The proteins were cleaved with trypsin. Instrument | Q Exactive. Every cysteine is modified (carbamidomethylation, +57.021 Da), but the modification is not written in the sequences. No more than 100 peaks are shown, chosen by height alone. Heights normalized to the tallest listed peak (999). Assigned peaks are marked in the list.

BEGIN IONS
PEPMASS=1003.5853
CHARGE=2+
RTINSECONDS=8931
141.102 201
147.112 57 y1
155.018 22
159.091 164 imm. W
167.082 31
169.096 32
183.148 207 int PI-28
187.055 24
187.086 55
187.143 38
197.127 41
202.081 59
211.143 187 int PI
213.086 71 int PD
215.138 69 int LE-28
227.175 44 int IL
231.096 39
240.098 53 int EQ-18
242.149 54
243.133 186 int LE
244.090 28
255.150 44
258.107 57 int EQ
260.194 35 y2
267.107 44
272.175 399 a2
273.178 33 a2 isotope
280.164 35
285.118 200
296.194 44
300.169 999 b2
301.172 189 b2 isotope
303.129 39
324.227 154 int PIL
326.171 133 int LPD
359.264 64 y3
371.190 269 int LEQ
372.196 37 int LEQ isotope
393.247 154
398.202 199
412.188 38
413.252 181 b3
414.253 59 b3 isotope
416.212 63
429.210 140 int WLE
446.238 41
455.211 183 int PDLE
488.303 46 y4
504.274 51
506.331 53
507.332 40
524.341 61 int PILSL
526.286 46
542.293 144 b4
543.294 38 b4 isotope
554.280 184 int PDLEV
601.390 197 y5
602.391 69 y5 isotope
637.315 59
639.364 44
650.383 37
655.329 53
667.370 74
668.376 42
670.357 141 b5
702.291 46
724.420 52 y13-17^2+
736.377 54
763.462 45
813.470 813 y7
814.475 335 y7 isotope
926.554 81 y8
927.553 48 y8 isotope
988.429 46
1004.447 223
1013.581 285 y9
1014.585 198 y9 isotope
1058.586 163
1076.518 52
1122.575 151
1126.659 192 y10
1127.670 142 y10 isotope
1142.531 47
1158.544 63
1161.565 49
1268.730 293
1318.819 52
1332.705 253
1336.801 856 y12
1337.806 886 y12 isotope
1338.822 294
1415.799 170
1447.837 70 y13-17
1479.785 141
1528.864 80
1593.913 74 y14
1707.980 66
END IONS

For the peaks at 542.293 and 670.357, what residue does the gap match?
Observed difference: 128.064. Matching residue: glutamine (Q). Residue mass: 128.059.

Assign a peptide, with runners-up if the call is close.
IWLEQPILSLPDLEVLK
Reliability: 99%